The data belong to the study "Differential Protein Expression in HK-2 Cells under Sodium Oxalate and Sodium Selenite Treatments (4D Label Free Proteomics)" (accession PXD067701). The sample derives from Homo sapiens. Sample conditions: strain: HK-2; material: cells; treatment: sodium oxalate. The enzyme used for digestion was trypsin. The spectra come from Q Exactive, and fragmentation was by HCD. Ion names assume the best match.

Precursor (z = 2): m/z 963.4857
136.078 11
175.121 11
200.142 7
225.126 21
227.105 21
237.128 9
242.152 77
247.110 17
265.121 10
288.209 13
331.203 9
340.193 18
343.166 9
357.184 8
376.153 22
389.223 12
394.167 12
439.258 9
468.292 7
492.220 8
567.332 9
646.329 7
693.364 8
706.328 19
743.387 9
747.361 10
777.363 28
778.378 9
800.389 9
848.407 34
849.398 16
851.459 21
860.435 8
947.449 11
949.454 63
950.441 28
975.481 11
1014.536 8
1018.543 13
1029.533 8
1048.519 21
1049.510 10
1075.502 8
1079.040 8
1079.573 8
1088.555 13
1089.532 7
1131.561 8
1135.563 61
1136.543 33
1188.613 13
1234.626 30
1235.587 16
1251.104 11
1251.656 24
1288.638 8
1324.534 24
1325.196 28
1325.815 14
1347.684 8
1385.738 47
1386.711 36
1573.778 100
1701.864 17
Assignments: 1385.74 y13, 376.15 b3-H2O, 1048.52 b9-H2O, 247.11 b2-H2O, 1088.56 y10, 394.17 b3, 136.08 imm(Y), 975.48 y9, 747.36 y7, 265.12 b2, 237.13 a2, 331.20 y3, 860.44 y8, 693.36 y13(2+)
Match: YTEFPTVLDITAEDPSK, probability 99%
Formula: C87H132N18O31
Theoretical neutral mass: 1924.9306 Da
Precursor error: +13.6 ppm
Protein match: Histone acetyltransferase type B catalytic subunit (HAT1, O14929)
Measured neutral mass: 1924.957 Da